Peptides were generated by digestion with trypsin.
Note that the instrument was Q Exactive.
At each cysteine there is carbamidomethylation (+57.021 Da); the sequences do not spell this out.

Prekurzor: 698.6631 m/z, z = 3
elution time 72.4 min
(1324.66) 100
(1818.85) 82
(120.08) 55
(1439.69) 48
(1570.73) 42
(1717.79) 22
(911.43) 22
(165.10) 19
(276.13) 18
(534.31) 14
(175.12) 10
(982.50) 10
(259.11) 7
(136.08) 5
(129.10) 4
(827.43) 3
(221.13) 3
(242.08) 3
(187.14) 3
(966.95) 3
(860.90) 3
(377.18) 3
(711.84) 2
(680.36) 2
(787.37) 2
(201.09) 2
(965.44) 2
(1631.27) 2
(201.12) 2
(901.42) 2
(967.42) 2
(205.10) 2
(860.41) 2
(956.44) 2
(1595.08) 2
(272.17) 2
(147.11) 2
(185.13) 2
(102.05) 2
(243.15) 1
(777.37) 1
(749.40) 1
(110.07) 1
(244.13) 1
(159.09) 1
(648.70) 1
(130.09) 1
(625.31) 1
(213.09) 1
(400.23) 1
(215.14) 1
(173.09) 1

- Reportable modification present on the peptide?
  Yes - deamidation on N6.

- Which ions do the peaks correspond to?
  175.12,y1 +R
534.31,y4 +PYV
982.50,y7 +RYE
1324.66,y11
1439.69,y12 +N(deam)
1570.73,y13 +M
1717.79,y14 +F
1818.85,y15 +T
276.13,b2 +FQ
377.18,b3 +T
901.42,y15-NH3^2
965.44,y16-NH3^2
259.11,b2-NH3
102.05,imm E
120.08,imm F
136.08,imm Y

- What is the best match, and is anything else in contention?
  FQTFMN(deam)GLGDRYEPYVR [98%]

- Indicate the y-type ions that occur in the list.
  y1, y4, y7, y11, y12, y13, y14 and y15.